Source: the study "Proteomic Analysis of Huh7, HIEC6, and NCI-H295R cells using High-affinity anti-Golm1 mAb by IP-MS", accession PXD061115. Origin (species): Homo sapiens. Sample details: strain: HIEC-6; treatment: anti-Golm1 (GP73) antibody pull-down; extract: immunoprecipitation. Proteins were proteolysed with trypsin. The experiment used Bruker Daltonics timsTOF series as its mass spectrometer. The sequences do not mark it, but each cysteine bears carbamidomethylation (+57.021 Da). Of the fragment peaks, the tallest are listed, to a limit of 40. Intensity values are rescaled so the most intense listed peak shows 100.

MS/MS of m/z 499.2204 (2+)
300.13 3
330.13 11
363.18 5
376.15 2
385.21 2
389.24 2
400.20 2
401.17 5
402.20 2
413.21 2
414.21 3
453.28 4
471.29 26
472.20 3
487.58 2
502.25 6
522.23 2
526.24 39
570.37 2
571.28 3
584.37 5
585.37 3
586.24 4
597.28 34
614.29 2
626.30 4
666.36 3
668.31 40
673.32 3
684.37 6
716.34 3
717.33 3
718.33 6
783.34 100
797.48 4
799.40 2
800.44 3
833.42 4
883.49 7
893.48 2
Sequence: DVDAAYMGR
Probability: 0.99
Theoretical neutral mass: 996.4335 Da
Mass error: -7.2 ppm
Protein match: Keratin, type II cytoskeletal 79 (KRT79, Q5XKE5)
Location: 254-262
Precursor neutral mass: 996.426 Da
Order not shown by the fragments: D1-V2, M7-R9
Labelled peaks:
y3+ 363.18
y4+ 526.24
y5+ 597.28
y6+ 668.31
y7+ 783.34
b3+ 330.13
b4+ 401.17
b5+ 472.20